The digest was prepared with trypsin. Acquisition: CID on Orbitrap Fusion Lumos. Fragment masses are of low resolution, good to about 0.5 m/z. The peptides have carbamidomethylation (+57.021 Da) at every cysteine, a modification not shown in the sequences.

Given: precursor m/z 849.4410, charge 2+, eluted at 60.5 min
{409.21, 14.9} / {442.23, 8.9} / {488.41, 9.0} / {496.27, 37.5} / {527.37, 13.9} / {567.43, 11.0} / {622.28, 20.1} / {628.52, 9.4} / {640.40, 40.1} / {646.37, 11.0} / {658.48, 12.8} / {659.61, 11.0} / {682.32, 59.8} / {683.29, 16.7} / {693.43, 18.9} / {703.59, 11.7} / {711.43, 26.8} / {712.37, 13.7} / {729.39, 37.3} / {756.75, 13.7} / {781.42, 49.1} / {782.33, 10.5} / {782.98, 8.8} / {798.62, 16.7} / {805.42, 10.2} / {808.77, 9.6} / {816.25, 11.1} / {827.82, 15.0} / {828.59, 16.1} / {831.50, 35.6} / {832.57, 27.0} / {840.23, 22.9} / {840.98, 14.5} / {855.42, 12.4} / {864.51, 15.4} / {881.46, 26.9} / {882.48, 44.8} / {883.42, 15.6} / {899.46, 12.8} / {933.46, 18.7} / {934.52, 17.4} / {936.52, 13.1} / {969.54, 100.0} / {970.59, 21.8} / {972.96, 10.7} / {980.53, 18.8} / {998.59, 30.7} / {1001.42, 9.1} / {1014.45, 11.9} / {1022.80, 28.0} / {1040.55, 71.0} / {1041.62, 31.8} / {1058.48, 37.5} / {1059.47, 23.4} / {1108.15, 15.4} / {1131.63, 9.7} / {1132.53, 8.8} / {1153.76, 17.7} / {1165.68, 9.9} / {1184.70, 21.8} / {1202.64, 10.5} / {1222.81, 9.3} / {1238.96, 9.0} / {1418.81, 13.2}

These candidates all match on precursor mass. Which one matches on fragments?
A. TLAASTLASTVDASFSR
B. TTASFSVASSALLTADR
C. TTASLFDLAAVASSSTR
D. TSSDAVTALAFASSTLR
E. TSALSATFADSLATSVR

TLAASTLASTVDASFSR (A). Per candidate, the matched b and y ions number 15 for A, 2 for B, 1 for C, 4 for D and 4 for E.

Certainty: 0.99
Labelled peaks: 409.21 is y3 | 496.27 is y4 | 527.37 is b6-H2O | 567.43 is y5 | 640.40 is b7-H2O | 658.48 is b7 | 682.32 is y6 | 683.29 is y6 isotope | 711.43 is b8-H2O | 712.37 is b8-H2O isotope | 729.39 is b8 | 781.42 is y7 | 782.33 is y7 isotope | 882.48 is y8 | 883.42 is y8 isotope | 899.46 is b10-H2O | 969.54 is y9 | 970.59 is y9 isotope | 998.59 is b11-H2O | 1040.55 is y10 | 1041.62 is y10 isotope | 1131.63 is b12 | 1132.53 is b12 isotope | 1153.76 is y11 | 1184.70 is b13-H2O | 1202.64 is b13 | 1418.81 is b15-H2O